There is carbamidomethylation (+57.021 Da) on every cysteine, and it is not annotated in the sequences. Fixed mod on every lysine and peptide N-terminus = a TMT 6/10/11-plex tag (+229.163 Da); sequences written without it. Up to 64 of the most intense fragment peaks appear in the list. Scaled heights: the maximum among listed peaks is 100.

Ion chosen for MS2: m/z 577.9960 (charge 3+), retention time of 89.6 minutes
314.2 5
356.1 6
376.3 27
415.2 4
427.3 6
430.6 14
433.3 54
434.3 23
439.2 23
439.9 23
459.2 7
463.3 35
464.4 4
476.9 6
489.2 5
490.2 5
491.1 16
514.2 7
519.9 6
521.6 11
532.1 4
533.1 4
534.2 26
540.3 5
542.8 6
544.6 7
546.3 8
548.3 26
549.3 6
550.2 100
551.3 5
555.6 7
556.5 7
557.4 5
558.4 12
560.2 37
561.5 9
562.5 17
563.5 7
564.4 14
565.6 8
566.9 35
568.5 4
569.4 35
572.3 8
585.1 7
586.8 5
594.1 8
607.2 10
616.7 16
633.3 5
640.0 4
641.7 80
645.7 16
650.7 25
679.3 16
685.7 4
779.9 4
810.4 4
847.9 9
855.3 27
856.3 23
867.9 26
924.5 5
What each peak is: 376.3 y1, 433.3 y2, 546.3 y3, 633.3 y4, 439.2 y6++, 562.5 y8++, 855.3 b5, 550.2 b7++, 594.1 b8++, 650.7 b9++, 679.3 b10++, 415.2 y2-H2O, 641.7 b9-H2O++
Best match: TDYFVPFSLGK 99%
Modifications: only the fixed ones; Molecular formula: C78[13C]8H128N14[15N]2O21; Calculated mass: 1730.9649 Da; Mass error: +0.7 ppm; Cleavages seen: 6 of 10; Source protein: Cytochrome P450 2C44 (Cyp2c23, E9Q5K4); Location: 426-436; Protein's organism: Mus musculus; Measured neutral mass: 1730.966 Da

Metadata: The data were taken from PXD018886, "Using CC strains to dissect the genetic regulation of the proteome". The material is from Mus musculus. Conditions of this sample: material: liver; strain: Collaborative Cross inbred strains (mixed); mixed: 10 Collaborative Cross mice of both sexes plus pooled reference channel. The protease used was trypsin. The peptide ions were fragmented by CID; the mass spectrometer was Orbitrap Fusion Lumos. Fragment m/z values are accurate only to about 0.5.